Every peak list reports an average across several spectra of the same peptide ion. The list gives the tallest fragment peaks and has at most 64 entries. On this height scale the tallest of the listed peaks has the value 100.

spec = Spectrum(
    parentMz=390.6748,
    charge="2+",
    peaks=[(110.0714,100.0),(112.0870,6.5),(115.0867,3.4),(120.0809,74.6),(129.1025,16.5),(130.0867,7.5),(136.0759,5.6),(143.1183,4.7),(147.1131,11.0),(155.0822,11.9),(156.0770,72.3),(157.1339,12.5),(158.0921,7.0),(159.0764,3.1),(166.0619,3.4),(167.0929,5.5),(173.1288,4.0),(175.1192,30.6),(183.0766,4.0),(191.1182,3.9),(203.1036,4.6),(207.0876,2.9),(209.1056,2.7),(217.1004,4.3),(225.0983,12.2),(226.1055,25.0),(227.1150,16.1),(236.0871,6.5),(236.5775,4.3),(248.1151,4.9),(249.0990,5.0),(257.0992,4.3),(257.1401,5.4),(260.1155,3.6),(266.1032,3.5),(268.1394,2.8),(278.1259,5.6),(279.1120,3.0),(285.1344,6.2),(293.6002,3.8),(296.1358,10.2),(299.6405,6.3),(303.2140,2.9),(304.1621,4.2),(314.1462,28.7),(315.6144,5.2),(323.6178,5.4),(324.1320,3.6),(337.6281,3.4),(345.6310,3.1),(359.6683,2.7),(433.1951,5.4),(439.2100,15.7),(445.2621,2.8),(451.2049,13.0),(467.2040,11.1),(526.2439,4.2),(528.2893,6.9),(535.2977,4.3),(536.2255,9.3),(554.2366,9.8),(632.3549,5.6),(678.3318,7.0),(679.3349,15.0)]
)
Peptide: Q[-17.0265]AFHSAH
ID confidence: 99%
Other possibilities: -
Modifications: cyclisation to pyroglutamate on Q1
Monoisotopic mass: 779.3351 Da
Bonds covered: 5 of 6
Peak labels: y1 (156.08); y2 (227.12); y3 (314.15); y4 (451.20); y4^2 (226.11); y5^2 (299.64); b2 (183.08); b4 (467.20); b5 (554.24); y2-H2O (209.11); y3-H2O (296.14); y4-H2O (433.20); y4-H2O^2 (217.10); b4-H2O^2 (225.10); b5-H2O (536.23); a2 (155.08); a4 (439.21); a5 (526.24); internal SA (159.08); internal FH-CO (257.14); internal FH (285.13); immonium H (110.07); immonium F (120.08)

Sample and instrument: Source organism: Escherichia coli. Tandem mass spectra were obtained by HCD.